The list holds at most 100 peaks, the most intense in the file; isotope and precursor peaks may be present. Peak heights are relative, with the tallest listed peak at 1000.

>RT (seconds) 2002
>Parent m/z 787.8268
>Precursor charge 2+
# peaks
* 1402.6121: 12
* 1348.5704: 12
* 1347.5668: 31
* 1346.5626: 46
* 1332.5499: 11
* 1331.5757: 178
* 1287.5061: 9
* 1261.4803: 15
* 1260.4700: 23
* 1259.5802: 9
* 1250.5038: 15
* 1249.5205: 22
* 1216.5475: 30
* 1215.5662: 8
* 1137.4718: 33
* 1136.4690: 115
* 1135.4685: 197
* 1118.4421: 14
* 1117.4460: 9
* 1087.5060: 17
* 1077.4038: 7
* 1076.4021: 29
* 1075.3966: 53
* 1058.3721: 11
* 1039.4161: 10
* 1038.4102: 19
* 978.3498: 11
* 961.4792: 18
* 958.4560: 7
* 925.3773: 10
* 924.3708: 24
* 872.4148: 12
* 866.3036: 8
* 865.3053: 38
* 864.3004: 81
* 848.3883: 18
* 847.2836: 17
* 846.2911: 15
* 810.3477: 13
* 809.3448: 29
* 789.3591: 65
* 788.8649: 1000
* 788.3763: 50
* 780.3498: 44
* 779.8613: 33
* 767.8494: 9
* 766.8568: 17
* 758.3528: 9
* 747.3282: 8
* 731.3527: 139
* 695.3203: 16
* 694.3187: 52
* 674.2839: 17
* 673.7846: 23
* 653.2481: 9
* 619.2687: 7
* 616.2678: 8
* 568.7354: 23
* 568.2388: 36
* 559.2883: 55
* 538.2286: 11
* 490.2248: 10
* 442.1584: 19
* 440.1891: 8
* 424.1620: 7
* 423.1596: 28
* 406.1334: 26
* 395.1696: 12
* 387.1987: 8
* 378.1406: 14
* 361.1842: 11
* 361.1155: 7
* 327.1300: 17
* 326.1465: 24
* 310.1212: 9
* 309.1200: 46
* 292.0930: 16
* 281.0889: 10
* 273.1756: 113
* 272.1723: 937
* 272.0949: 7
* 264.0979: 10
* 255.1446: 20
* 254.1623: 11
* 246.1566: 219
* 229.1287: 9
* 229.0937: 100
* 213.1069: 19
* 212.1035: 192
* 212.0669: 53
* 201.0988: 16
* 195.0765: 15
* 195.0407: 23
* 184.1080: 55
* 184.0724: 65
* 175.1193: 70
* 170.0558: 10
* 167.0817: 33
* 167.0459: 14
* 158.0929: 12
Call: NNPNPNDDGSYDPR
Probability: 0.99
Elemental formula: C63H91N21O27; Calculated mass: 1573.6393 Da; Precursor mass error: -0.2 ppm; Explained intensity: 49%; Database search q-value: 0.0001; Species: Bombyx mori; Measured neutral mass: 1573.639 Da; Order taken from the database: G9-Y11
Peak identities:
| m/z | ion |
|---|---|
| 272.1723 | y(2) |
| 1135.4685 | y(10) |
| 212.1035 | internal-NP |
| 1136.4690 | y(10) M+1 |
| 273.1756 | y(2) M+1 |
| 229.0937 | b(2) |
| 175.1193 | y(1) |
| 184.1080 | internal-NP-CO |
| 212.0669 | b(2)-NH3 |
| 694.3187 | y(6) |
| 309.1200 | b(3)-NH3 |
| 1346.5626 | y(12) |
| 568.2388 | y(10)^2 |
| 1137.4718 | y(10) M+2 |
| 1347.5668 | y(12) M+1 |
| 809.3448 | y(7) |
| 423.1596 | b(4)-NH3 |
| 326.1465 | b(3) |
| 924.3708 | y(8) |
| 568.7354 | y(10)^2 M+1 |
| 673.7846 | y(12)^2 |
| 1249.5205 | y(11) |
| 255.1446 | y(2)-NH3 |
| 442.1584 | internal-PNDD |
| 213.1069 | internal-NP M+1 |
| 1038.4102 | y(9) |
| 674.2839 | y(12)^2 M+1 |
| 327.1300 | internal-PND |
| 695.3203 | y(6) M+1 |
| 201.0988 | a(2) |
| 1118.4421 | y(10)-NH3 |
| 810.3477 | y(7) M+1 |
| 158.0929 | y(1)-NH3 |
| 1348.5704 | y(12) M+2 |
| 538.2286 | internal-PNPND |
| 254.1623 | y(2)-H2O |
| 925.3773 | y(8) M+1 |
| 1039.4161 | y(9) M+1 |
| 310.1212 | b(3)-NH3 M+1 |
| 387.1987 | y(3) |
| 440.1891 | b(4) |
| 424.1620 | b(4)-NH3 M+1 |

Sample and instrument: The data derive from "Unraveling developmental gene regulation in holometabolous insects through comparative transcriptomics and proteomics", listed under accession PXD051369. This one is from Bombyx mori. Experimental condition: material: whole animal; time: pupa, day 3 post-pupation; stage: pupa. The enzyme used for digestion was trypsin. The mass spectrometer used was Orbitrap Exploris 480, with HCD as the fragmentation method.